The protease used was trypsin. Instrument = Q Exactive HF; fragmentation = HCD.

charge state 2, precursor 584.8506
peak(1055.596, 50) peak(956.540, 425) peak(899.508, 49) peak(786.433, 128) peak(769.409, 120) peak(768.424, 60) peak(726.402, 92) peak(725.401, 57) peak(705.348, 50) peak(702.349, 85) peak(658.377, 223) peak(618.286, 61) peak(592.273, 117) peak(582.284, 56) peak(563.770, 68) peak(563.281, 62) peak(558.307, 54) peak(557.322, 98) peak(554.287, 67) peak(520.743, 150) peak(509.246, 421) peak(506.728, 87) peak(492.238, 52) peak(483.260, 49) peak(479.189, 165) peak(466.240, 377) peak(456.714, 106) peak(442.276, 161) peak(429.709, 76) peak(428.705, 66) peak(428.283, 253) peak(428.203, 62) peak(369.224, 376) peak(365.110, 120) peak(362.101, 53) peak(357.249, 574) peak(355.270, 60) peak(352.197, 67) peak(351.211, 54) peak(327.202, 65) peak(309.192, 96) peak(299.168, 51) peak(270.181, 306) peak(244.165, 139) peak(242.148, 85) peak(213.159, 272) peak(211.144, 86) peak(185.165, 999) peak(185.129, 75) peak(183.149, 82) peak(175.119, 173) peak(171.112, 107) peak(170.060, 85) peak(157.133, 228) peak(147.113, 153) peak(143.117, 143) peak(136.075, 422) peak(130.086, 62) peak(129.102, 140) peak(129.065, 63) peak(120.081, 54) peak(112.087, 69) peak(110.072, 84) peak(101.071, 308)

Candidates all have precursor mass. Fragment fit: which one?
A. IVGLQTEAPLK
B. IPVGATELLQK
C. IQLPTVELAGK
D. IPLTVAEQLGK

It is A, IVGLQTEAPLK. How many b and y ions match? 10 for A, 3 for B, 3 for C and 3 for D.

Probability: 99%
What each peak is:
imm Q 101.07
y1-18 129.10
y1-17 130.09
y1 147.11
a2 185.17
b2 213.16
b3 270.18
internal-GLQ 299.17
y3 357.25
y4 428.28
y5 557.32
y6 658.38
y7-18 768.42
y7-17 769.41
y7 786.43
y9 956.54
y10 1055.60